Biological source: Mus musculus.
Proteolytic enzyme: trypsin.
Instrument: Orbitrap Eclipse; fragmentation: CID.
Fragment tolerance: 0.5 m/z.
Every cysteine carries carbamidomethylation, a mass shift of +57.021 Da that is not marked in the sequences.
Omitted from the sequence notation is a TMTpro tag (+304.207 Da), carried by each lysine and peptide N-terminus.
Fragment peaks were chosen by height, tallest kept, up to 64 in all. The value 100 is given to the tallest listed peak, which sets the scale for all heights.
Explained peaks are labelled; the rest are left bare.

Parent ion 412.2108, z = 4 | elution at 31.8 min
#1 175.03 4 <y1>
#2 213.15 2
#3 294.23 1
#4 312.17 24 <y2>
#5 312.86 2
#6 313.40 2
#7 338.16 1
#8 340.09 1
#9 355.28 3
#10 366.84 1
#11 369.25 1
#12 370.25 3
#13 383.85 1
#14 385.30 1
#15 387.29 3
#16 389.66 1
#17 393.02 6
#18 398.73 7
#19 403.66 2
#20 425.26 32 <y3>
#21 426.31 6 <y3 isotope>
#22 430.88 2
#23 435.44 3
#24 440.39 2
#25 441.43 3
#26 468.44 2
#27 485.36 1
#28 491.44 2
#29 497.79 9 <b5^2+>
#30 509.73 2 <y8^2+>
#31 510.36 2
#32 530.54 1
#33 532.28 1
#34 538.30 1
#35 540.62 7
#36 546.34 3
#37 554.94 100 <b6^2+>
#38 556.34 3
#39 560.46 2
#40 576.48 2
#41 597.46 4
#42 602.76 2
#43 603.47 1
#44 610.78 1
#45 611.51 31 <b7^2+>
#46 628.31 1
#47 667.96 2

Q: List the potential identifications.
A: YCHDNNIIHR
Est. probability: 99%